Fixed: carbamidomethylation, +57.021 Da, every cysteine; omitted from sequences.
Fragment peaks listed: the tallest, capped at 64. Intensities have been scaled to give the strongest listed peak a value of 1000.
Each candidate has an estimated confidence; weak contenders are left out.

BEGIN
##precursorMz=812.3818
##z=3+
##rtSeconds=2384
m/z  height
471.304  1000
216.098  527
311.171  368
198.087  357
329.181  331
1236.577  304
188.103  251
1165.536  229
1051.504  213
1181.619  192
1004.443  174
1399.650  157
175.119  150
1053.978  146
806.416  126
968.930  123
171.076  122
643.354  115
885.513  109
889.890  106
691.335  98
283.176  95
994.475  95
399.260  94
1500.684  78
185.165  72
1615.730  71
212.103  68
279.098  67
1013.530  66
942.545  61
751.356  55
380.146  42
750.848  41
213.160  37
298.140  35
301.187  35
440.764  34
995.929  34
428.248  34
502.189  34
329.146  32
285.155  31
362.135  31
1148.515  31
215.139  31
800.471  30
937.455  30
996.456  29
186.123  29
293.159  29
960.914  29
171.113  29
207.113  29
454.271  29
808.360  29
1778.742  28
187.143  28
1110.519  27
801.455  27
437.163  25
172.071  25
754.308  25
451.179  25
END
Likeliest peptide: NTIVASAYDTYANGGMYGDPAKR
Assignment confidence: 99%
Share of listed intensity explained: 82%
Protein match: Sialic acid-specific 9-O-acetylesterase (CCNA_03151, A0A0H3CCH7)
Peak annotations: y(1) at 175.119 | y(4) at 471.304 | y(6) at 643.354 | y(7) at 806.416 | y(8) at 937.455 | y(9) at 994.475 | y(10) at 1051.504 | y(11) at 1165.536 | y(12) at 1236.577 | y(13) at 1399.650 | y(14) at 1500.684 | y(14)++ at 750.848 | y(15) at 1615.730 | y(15)++ at 808.360 | y(16)++ at 889.890 | y(18)++ at 968.930 | y(19)++ at 1004.443 | y(20)++ at 1053.978 | y(21)++ at 1110.519 | b(2) at 216.098 | b(3) at 329.181 | b(4) at 428.248 | y(4)-NH3 at 454.271 | y(5)-NH3++ at 285.155 | y(11)-NH3 at 1148.515 | y(19)-NH3++ at 995.929 | b(2)-H2O at 198.087 | b(3)-H2O at 311.171 | a(2) at 188.103 | a(3) at 301.187 | internal VA at 171.113 | internal NG at 172.071 | internal IV-CO at 185.165 | internal TI-CO at 187.143 | internal IV at 213.160 | internal TI at 215.139 | internal YD at 279.098 | internal YDT-H2O at 362.135 | internal YDT at 380.146 | internal SAYD at 437.163 | internal AYDT at 451.179 | y(14)++ iso1 at 751.356

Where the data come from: Sample: Caulobacter vibrioides. Sample details: strain: NA1000 derivative; material: cells; extract: anti-FLAG co-immunoprecipitation after formaldehyde crosslinking. The digest was prepared with trypsin. Spectra from Q Exactive Plus, fragmentation method HCD.